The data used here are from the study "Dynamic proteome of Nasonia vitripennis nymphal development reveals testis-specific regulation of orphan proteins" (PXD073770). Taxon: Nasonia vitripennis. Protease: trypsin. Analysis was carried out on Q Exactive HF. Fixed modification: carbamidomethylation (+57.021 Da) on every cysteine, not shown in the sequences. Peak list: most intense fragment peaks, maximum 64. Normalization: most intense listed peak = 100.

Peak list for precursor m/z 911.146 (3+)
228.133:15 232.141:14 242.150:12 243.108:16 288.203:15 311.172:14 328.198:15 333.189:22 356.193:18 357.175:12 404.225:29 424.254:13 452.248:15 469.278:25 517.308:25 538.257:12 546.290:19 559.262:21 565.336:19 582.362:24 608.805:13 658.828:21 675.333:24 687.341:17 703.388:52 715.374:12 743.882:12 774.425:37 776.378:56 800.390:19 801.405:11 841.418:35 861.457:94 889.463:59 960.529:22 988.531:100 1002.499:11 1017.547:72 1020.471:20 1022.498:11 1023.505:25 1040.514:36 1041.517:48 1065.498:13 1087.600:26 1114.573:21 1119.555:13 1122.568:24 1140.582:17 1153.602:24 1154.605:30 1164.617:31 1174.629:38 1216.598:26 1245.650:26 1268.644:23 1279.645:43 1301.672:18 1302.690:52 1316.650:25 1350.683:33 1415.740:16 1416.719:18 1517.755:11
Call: AGNILLGEDGTVQIADFGVSAWLATGR, probability 0.90
Mods: none | Calculated mass: 2730.3977 Da | Cleavages seen: 19 of 26 | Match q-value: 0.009 | Precursor neutral mass: 2730.416 Da
Assigned peaks:
232.14	y2
333.19	y3
404.23	y4
517.31	y5
703.39	y6
774.43	y7
861.46	y8
960.53	y9
1017.55	y10
1164.62	y11
1279.65	y12
1350.68	y13
243.11	b3
356.19	b4
469.28	b5
582.36	b6
1041.52	b11
1140.58	b12
1268.64	b13
452.25	b5-NH3
565.34	b6-NH3
1023.51	b11-H2O
1122.57	b12-H2O
328.20	a4
228.13	internal NI
242.15	internal QI